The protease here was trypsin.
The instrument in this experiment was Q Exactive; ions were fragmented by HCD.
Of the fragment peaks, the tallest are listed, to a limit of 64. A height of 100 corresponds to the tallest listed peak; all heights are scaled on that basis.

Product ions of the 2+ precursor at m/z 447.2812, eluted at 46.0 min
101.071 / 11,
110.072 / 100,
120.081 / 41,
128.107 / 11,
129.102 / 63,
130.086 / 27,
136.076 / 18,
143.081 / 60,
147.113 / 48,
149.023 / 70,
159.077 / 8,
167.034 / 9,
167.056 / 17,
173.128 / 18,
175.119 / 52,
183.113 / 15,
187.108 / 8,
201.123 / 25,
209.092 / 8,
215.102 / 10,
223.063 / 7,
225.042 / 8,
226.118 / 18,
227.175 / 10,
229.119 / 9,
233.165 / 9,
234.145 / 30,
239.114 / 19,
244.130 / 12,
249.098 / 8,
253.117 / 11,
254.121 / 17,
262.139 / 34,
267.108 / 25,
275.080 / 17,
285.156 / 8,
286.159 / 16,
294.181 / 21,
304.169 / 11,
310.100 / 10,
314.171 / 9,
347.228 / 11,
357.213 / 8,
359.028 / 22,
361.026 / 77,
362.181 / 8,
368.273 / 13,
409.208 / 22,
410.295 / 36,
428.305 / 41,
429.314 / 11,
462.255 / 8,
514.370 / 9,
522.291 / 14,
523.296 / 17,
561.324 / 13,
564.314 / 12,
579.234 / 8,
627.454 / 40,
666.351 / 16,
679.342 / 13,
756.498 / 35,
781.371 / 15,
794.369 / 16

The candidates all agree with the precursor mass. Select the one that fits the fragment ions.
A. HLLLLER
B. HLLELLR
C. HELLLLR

Which one? C, HELLLLR. Matched ions (b and y): 2 for A, 2 for B and 5 for C.

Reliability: confident
Fragment assignments:
mz,ion
110.072,H immonium
175.119,y1
239.114,a2
249.098,b2-H2O
267.108,b2
362.181,b3-H2O
514.370,y4
627.454,y5
756.498,y6